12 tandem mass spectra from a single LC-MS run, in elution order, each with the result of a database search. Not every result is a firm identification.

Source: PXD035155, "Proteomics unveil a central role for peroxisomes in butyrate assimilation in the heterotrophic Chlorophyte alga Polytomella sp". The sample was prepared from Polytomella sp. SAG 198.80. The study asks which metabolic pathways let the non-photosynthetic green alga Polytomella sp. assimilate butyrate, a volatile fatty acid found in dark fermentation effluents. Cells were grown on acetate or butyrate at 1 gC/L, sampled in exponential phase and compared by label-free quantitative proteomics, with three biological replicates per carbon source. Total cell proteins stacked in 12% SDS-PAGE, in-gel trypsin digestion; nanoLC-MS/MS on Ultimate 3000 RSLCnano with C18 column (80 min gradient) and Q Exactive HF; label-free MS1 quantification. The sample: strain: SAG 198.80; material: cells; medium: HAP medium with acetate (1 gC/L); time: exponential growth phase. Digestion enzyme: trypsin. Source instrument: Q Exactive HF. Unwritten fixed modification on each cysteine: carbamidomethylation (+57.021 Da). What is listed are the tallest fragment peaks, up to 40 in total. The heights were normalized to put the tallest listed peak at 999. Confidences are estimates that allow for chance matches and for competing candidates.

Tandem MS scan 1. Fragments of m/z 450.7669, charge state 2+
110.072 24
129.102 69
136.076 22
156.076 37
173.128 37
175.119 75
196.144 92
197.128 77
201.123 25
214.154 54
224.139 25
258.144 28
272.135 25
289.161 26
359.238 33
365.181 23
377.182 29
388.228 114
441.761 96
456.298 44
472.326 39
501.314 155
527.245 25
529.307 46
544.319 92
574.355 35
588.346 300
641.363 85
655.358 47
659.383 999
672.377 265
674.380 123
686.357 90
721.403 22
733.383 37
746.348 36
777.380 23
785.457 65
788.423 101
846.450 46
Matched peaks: [(588.346, "y5"), (659.383, "y6 +A"), (655.358, "b6"), (129.102, "y1-H2O"), (456.298, "y4-NH3"), (641.363, "y6-H2O"), (224.139, "b2-H2O"), (214.154, "a2"), (441.761, "precursor-H2O²⁺"), (272.135, "int. DR")]
Top hit: QLADRAVK (prob. 50%); else none of these (prob. 50%)
Observed mass: 899.519 Da

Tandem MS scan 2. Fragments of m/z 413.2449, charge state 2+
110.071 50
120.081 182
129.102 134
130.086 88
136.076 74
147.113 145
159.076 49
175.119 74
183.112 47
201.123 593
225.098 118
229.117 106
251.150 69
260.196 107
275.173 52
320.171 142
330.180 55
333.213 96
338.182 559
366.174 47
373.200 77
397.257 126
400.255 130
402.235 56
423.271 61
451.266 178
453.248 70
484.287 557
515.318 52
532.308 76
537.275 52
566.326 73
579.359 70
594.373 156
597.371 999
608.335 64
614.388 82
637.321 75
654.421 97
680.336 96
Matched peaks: [(147.113, "y1 +K"), (260.196, "y2 +I"), (397.257, "y3 +H"), (484.287, "y4 +S"), (597.371, "y5 +L"), (229.117, "b2 +DL"), (129.102, "y1-H2O"), (130.086, "y1-NH3"), (579.359, "y5-H2O"), (201.123, "a2"), (225.098, "int. SH"), (251.150, "int. HI"), (320.171, "int. LSH-H2O"), (338.182, "int. LSH"), (451.266, "int. LLSH"), (110.071, "imm(H)")]
Top hit: DLLSHIK (prob. 90%)
Mods: none
Chemical formula: C37H64N10O11
Calculated monoisotopic mass: 824.4756 Da
Protein match: Alpha-glucan water dikinase-like N-terminal Ig-like domain-containing protein (PPAR00522_LOCUS14156, A0A7S0V7M8)
Observed mass: 824.475 Da

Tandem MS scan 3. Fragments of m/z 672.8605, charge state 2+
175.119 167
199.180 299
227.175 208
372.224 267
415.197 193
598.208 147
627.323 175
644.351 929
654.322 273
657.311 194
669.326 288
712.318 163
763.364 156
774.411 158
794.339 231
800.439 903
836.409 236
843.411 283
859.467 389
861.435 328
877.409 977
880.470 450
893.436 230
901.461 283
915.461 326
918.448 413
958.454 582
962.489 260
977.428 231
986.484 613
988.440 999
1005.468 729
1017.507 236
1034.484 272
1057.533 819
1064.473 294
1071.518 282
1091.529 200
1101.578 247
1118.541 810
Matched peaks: [(175.119, "y1 +R"), (859.467, "y7"), (1101.578, "y9 +IE"), (843.411, "b7"), (958.454, "b8 +D"), (1071.518, "b9 +L")]
Top hit: SRIEEVEDLVR (prob. 65%); else none of these (prob. 35%)
Observed mass: 1343.706 Da

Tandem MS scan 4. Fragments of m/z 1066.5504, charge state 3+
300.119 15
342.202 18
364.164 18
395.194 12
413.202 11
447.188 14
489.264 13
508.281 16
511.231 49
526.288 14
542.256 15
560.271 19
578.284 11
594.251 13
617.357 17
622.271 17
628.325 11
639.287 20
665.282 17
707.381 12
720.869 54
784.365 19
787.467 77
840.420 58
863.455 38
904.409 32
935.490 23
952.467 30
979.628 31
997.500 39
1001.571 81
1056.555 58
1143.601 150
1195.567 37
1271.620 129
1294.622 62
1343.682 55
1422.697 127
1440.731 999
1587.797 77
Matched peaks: no assignments
Top hit: no peptide assigned
Observed mass: 3196.629 Da

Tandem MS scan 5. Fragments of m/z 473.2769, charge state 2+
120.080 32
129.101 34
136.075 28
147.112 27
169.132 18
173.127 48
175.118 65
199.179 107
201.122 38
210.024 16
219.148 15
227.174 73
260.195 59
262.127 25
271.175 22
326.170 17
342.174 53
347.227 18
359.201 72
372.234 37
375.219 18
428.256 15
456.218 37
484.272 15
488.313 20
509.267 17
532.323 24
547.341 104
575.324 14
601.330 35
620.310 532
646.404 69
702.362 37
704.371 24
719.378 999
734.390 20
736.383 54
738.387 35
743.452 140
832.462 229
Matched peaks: [(175.118, "y1 +R"), (359.201, "y3 +PS"), (620.310, "y5 +FN"), (719.378, "y6 +V"), (832.462, "y7 +L"), (227.174, "b2 +LL"), (342.174, "y3-NH3"), (456.218, "y4-NH3"), (199.179, "a2"), (120.080, "imm(F)")]
Top hit: LLVFNPSR (prob. 90%)
Mods: none
Chemical formula: C44H72N12O11
Calculated monoisotopic mass: 944.5444 Da
Protein match: Mitogen-activated protein kinase (PPAR00522_LOCUS16724, A0A7S0VD35)
Observed mass: 944.539 Da

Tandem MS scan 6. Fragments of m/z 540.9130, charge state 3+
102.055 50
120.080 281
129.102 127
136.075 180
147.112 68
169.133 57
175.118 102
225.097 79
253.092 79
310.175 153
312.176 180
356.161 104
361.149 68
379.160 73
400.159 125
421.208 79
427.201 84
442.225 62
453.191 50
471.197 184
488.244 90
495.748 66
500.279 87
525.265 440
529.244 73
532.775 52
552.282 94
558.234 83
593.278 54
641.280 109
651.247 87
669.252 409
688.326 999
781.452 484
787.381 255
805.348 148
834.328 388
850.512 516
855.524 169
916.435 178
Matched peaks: no assignments
Top hit: no peptide assigned
Observed mass: 1619.717 Da

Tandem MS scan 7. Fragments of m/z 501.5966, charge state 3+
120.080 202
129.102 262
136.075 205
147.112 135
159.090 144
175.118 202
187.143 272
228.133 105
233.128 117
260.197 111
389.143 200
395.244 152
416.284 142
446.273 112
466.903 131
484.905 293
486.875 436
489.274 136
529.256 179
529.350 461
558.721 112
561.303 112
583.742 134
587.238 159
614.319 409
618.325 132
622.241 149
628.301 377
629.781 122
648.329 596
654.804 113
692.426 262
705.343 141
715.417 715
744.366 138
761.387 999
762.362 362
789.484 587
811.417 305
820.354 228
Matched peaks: [(147.112, "y1 +K"), (260.197, "y2 +L"), (446.273, "y3 +W"), (561.303, "y4 +D"), (648.329, "y5 +S"), (529.256, "b5"), (129.102, "y1-H2O"), (159.090, "imm(W)")]
Top hit: VKDDAVNISDWLK (prob. 90%)
Mods: none
Chemical formula: C67H107N17O22
Calculated monoisotopic mass: 1501.7777 Da
Protein match: Uncharacterized protein (PPAR00522_LOCUS3598, A0A7S0URG7)
Observed mass: 1501.768 Da

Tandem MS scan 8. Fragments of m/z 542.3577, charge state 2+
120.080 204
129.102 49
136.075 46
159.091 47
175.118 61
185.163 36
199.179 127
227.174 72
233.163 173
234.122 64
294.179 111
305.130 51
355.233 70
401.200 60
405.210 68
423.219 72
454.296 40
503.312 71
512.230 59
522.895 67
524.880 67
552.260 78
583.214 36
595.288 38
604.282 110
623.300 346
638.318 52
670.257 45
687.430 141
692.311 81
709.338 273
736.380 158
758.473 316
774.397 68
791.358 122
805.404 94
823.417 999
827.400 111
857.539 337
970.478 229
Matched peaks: [(503.312, "y5"), (687.430, "y7 +AL"), (758.473, "y8 +A"), (857.539, "y9 +V"), (227.174, "b2 +LL"), (129.102, "y1-H2O"), (199.179, "a2"), (355.233, "int. LVAA")]
Top hit: LLVAALVVGTK (prob. 85%); else none of these (prob. 15%)
Mods: none
Chemical formula: C51H94N12O13
Calculated monoisotopic mass: 1082.7063 Da
Observed mass: 1082.701 Da

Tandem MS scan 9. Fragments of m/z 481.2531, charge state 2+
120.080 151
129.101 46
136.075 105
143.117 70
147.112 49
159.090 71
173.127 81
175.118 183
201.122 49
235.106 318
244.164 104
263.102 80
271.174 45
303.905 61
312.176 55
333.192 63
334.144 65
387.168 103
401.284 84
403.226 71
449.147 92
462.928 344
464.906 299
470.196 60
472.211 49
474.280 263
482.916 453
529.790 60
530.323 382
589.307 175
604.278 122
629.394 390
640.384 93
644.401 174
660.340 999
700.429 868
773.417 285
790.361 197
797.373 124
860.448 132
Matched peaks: no assignments
Top hit: no peptide assigned
Observed mass: 960.492 Da

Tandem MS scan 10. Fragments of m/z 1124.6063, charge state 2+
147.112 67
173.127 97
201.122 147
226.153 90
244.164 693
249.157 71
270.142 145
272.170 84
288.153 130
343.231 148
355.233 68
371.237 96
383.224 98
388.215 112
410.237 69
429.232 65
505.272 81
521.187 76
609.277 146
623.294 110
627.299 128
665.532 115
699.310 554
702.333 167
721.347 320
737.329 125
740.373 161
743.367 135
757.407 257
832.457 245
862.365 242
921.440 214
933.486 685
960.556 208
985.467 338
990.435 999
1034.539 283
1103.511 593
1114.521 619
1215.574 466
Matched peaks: no assignments
Top hit: no peptide assigned
Observed mass: 2247.198 Da

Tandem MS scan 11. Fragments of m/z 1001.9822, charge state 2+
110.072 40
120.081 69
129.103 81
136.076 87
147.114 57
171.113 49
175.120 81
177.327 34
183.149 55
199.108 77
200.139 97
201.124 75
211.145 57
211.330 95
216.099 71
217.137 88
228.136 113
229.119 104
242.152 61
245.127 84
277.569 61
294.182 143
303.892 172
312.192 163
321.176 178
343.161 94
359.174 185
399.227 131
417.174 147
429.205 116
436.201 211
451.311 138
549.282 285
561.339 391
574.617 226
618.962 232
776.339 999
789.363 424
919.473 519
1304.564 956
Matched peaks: no assignments
Top hit: no reliable match
Observed mass: 2001.950 Da

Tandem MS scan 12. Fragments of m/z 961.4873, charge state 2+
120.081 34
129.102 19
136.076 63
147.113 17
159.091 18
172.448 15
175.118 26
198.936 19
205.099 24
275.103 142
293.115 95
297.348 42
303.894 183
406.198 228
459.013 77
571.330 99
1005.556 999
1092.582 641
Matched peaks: [(147.113, "y1 +K"), (1005.556, "y9"), (1092.582, "y10 +S"), (293.115, "b2 +(+42.01)-SY"), (406.198, "b3 +L"), (129.102, "y1-H2O"), (275.103, "b2-H2O"), (205.099, "int. GF"), (120.081, "imm(F)"), (136.076, "imm(Y)")]
Top hit: (+42.01)-SYLYNFSPTGFLETIK (prob. 90%)
Mods: acetylation on the N-terminus
Chemical formula: C92H132N18O27
Calculated monoisotopic mass: 1920.9509 Da
Protein match: Suppressor of forked domain-containing protein (PPAR00522_LOCUS17418, A0A7S0YRX4)
Observed mass: 1920.960 Da